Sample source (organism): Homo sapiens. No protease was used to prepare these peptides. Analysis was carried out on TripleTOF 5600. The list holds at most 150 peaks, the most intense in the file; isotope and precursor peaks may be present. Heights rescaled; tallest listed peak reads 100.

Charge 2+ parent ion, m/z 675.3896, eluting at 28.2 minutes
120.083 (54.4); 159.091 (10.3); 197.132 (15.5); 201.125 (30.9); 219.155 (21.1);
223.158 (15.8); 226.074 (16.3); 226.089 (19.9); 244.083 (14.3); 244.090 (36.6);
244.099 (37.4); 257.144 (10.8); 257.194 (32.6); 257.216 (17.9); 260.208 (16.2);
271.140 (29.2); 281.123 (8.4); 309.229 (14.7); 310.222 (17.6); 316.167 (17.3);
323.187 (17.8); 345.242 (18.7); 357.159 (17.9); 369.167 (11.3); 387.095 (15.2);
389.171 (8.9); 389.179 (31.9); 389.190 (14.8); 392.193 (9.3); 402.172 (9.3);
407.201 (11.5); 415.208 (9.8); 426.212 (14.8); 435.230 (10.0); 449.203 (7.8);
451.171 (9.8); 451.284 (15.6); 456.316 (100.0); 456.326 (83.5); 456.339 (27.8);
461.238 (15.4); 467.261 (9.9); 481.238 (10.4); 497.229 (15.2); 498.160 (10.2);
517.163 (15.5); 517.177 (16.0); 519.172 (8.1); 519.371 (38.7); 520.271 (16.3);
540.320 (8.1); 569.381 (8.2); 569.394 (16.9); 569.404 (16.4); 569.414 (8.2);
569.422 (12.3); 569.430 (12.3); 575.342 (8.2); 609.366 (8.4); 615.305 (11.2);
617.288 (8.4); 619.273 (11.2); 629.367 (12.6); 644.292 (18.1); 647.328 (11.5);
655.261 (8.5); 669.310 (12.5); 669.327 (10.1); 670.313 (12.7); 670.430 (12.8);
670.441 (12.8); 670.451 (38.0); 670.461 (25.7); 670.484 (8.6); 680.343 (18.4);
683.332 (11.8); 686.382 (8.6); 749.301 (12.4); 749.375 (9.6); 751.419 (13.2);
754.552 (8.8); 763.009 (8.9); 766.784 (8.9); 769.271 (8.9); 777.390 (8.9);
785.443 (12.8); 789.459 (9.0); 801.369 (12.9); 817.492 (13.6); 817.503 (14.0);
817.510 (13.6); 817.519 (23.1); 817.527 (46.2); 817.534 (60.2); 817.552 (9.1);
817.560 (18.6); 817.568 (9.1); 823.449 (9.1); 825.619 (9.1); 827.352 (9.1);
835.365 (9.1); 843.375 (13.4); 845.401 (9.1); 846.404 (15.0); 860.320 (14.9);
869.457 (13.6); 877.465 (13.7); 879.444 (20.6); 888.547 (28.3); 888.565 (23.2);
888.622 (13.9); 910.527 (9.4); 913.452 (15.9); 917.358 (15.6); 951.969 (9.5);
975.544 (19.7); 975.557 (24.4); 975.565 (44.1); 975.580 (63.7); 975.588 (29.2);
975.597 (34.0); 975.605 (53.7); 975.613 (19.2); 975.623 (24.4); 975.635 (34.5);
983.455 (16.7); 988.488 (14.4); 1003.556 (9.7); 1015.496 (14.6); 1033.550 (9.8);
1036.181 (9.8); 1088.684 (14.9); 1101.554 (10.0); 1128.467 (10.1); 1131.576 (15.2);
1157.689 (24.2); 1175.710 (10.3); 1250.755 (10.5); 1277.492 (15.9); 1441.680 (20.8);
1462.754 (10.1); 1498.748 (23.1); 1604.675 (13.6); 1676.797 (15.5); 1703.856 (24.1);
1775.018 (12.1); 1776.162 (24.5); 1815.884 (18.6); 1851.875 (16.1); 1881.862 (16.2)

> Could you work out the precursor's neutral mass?
1348.765 Da, from (m/z − 1.00728) × 2.

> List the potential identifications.
1) SSSISAFTLPVIK: high, 99%

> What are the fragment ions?
456.32 [y4], 120.08 [Imm-F], 670.45 [y6], 244.09 [b3-H2O], 975.59 [y9], 888.55 [y8], 1157.69 [y11-H2O], 817.52 [y7], 680.34 [b7], 569.40 [y5], 1088.68 [y10], 1175.71 [y11]

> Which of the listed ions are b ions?
b7.

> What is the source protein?
Transmembrane protein 200A (TMEM200A, Q86VY9), residues 282 to 294.

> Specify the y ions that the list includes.
y4, y5, y6, y7, y8, y9, y10 and y11.